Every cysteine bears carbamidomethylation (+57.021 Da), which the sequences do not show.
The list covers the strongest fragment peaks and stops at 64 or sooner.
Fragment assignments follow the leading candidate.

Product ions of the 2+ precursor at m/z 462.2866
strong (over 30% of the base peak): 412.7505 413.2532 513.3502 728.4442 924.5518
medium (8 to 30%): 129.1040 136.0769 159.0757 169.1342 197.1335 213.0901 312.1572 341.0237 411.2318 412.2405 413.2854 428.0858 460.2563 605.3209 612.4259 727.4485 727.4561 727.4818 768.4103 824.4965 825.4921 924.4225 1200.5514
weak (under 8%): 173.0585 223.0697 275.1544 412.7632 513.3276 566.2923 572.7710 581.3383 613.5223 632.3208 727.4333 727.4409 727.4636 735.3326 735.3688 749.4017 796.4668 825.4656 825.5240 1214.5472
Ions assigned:
y(4): 513.35
y(5): 612.43
y(6): 727.45
y(7): 824.50
y(7)^2: 412.75
b(3): 312.16
b(4): 411.23
y(1)-H2O: 129.10
a(2): 169.13
PDVIR internal: 581.34
Candidate: VPDVIRPK (95%)
Elemental formula: C42H74N12O11
Theoretical neutral mass: 922.5600 Da
Mass error: -1.5 ppm
Bond coverage: 4 of 7
Precursor neutral mass: 922.559 Da
Residues whose order the peaks leave open: I5-K8

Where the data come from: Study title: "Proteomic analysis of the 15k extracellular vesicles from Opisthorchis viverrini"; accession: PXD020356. Source organism: Opisthorchis viverrini. Conditions of this sample: material: extracellular vesicles pelleting at 15,000 g (microvesicles); extract: EV cargo (luminal) proteins. The peptides come from proteins digested with trypsin. These spectra were measured on TripleTOF 6600.